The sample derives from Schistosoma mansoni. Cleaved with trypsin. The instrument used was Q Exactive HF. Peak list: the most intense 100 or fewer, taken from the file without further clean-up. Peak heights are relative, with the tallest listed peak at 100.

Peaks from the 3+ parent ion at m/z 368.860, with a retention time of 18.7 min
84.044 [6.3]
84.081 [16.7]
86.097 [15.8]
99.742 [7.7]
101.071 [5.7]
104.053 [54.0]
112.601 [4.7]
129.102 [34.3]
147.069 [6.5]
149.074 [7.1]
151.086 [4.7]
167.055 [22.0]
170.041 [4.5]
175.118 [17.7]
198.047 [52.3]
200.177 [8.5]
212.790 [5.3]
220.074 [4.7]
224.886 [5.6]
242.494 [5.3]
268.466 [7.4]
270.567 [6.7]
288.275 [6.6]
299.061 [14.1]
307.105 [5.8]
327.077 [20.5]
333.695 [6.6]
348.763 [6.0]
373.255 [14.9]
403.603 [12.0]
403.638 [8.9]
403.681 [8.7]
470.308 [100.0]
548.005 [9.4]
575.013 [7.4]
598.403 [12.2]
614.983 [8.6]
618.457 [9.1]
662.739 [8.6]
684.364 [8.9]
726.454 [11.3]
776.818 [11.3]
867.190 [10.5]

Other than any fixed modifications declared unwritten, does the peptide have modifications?
Yes. To report: carbamidomethylation on C2.

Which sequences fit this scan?
MC(+57.02)SQKPVVR, probability 98%

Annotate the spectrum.
* 175.118 = y(1)
* 373.255 = y(3)
* 470.308 = y(4)
* 598.403 = y(5)
* 726.454 = y(6)
* 84.044 = Imm-Q-NH3
* 84.081 = Imm-K-NH3
* 101.071 = Imm-Q
* 104.053 = Imm-M

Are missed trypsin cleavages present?
None.

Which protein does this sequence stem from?
Methionine--tRNA ligase, cytoplasmic (A0A3Q0KET6), residues 222 to 230; the same sequence is also encoded elsewhere (other genes: 1).